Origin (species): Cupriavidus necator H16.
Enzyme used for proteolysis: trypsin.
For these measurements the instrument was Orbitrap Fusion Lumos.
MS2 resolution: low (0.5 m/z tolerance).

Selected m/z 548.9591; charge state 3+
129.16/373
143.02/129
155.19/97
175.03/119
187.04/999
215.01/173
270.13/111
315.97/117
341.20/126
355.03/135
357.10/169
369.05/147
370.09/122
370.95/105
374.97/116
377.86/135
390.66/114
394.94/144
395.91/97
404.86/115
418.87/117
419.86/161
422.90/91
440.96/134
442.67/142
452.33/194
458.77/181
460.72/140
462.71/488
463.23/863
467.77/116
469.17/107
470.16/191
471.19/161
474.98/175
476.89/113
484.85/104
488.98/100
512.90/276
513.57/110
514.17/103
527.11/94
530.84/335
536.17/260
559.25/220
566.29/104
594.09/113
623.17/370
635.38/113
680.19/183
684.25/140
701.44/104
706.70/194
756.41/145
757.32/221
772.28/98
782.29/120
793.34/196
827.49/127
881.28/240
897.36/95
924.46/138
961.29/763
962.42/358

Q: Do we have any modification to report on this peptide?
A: Affirmative: oxidation on M14.

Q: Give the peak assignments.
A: y1+ +R 175.03 | y5+ 623.17 | y7+ +GI 793.34 | y9+ +PA 961.29 | y14++ 772.28 | b2+ +TL 215.01 | b6+ 684.25 | a2+ 187.04 | y9+ iso1 962.42

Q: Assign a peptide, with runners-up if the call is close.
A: TLEVKIPAGIDEGM(ox)R, probable, 95%

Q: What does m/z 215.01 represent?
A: The peak at m/z 215.01 belongs to b2+, i.e. the first 2 residues (TL), charge 1+.

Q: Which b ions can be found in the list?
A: b2 and b6.